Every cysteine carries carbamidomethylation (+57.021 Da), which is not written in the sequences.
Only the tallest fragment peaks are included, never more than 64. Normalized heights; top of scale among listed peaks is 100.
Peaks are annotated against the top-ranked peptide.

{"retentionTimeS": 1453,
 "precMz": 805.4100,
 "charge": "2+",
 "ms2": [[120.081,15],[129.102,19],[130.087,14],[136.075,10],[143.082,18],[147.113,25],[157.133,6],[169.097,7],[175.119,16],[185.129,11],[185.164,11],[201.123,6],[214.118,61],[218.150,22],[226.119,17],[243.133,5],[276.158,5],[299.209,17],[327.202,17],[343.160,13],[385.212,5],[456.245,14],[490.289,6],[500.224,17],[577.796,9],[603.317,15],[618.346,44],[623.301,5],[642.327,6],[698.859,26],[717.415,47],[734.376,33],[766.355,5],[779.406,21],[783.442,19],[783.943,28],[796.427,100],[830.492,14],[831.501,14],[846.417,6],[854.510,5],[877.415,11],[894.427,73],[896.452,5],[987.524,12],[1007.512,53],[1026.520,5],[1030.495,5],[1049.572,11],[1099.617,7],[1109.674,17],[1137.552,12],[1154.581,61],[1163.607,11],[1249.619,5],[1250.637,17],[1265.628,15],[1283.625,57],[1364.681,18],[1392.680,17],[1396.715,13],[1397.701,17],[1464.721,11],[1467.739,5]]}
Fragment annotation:
* 147.113 = y1 +K
* 218.150 = y2 +A
* 623.301 = y5 +FEE
* 779.406 = y6 +R
* 894.427 = y7 +N[Deamidated]
* 1007.512 = y8 +L
* 1154.581 = y9 +F
* 577.796 = y9++
* 1283.625 = y10 +E
* 1396.715 = y11 +L
* 698.859 = y11++
* 1467.739 = y12 +A
* 734.376 = y12++
* 143.082 = b2 +AA
* 214.118 = b3 +A
* 327.202 = b4 +L
* 456.245 = b5 +E
* 603.317 = b6 +F
* 987.524 = b9 +LN[Deamidated]R
* 1392.680 = b12 +FEE
* 129.102 = y1-H2O
* 130.087 = y1-NH3
* 201.123 = y2-NH3
* 1137.552 = y9-NH3
* 1265.628 = y10-H2O
* 299.209 = a4
* 1364.681 = a12
* 157.133 = internal-AL-CO
* 185.129 = internal-AL
* 243.133 = internal-LE
* 120.081 = F immonium
Likeliest peptide: AAALEFLN[Deamidated]RFEEAK
How sure: probable
Calculated mass: 1608.8148 Da
Explained intensity: 57%
Taxon: Homo sapiens
Neutral mass: 1608.805 Da

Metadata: The biological source of the sample is Homo sapiens. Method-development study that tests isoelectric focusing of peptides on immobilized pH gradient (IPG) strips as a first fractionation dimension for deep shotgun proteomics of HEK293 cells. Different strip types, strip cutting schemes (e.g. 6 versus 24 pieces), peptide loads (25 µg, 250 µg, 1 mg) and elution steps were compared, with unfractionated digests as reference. Recorded for this sample: run type: fraction series; strain: HEK293; material: cells; fraction: 07. The proteins had been digested by trypsin. The technique used to fragment the peptides was HCD.